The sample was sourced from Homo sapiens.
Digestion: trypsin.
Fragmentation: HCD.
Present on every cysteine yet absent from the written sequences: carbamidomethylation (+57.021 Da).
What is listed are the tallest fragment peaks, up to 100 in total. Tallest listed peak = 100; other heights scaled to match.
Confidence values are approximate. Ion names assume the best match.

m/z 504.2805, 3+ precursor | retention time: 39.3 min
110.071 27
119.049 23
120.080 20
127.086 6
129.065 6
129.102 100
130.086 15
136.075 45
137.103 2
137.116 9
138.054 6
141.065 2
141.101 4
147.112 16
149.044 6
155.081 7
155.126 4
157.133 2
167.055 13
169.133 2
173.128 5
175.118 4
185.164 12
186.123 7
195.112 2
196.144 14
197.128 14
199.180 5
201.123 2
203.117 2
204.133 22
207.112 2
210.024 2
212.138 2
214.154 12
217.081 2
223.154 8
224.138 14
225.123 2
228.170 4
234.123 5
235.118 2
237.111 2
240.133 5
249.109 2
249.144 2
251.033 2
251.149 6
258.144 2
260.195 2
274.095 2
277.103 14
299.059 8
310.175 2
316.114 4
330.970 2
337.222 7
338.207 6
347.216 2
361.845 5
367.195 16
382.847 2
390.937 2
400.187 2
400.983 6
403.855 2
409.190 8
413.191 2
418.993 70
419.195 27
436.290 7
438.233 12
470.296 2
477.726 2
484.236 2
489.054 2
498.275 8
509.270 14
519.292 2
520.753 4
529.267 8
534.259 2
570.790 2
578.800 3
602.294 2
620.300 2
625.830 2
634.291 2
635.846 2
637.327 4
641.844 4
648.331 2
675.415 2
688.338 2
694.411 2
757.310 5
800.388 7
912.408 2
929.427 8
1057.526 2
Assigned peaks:
129.102 → y(1)-H2O
130.086 → y(1)-NH3
136.075 → immonium Y
147.112 → y(1)
186.123 → y(2)-H2O
204.133 → y(2)
214.154 → a(2)
224.138 → b(2)-H2O
225.123 → b(2)-NH3
337.222 → b(3)-H2O
338.207 → b(3)-NH3
347.216 → b(6)-H2O^2+
367.195 → y(3)
436.290 → b(4)-H2O
438.233 → y(4)
470.296 → int(IVKE)
498.275 → p-H2O^3+
509.270 → y(5)
520.753 → y(9)-NH3^2+
529.267 → y(9)^2+
578.800 → y(10)^2+
620.300 → y(6)-NH3
637.327 → y(6)
694.411 → b(6)-NH3
800.388 → y(7)
912.408 → y(8)-NH3
929.427 → y(8)
1057.526 → y(9)
Peptide call: QLIVKEYQAAYGK
Estimated probability: 0.99
Not ruled out: none
Chemical formula: C70H111N17O20 | Calculated mass: 1509.8191 Da | Intensity explained: 44% | Protein: Annexin A3 (ANXA3, P12429) | Precursor neutral mass: 1509.820 Da